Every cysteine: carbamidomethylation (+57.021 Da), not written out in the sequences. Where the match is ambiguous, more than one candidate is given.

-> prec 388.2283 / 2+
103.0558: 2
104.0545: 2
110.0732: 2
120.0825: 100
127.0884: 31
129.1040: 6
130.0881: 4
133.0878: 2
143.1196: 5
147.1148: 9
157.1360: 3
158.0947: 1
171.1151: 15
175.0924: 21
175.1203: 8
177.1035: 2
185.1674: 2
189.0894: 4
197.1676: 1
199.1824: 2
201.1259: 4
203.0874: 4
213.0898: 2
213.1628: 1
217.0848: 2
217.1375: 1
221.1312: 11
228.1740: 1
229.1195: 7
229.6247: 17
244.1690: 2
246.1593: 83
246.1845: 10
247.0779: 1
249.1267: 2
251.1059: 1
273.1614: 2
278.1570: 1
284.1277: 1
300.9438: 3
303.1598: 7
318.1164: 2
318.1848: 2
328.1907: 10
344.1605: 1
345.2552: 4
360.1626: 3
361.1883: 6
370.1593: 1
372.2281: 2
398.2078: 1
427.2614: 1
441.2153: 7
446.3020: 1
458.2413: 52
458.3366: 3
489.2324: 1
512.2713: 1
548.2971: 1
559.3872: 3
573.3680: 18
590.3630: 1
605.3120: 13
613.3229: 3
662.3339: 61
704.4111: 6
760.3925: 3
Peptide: AMDIVVK (very likely)
Molecular formula: C34H62N8O10S | Monoisotopic mass: 774.4310 Da | Precursor error: +14.3 ppm | Explained intensity: 15% | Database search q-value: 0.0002 | Precursor neutral mass: 774.442 Da | Stretches of unproven order: none
Peak assignments: 104.0545 imm M | 129.1040 y1-H2O | 130.0881 y1-NH3 | 147.1148 y1 | 175.0924 a2 | 203.0874 b2 | 228.1740 y2-H2O | 246.1845 y2 | 318.1164 b3 | 345.2552 y3 | 458.3366 y4 | 573.3680 y5 | 704.4111 y6
Probable second peptide in the scan: IGFPDAR (2+), giving 171.1151 b2 | 175.1203 y1 | 246.1593 y2 | 318.1848 b3 | 361.1883 y3 | 458.2413 y4 | 605.3120 y5 | 662.3339 y6

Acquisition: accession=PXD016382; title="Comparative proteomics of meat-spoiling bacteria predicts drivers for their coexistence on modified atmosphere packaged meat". Experimental condition: material: bacterial cells; medium: meat simulation medium; time: exponential growth phase. Enzymatic digestion was performed using trypsin. Recorded with HCD fragmentation (instrument: Q Exactive HF-X).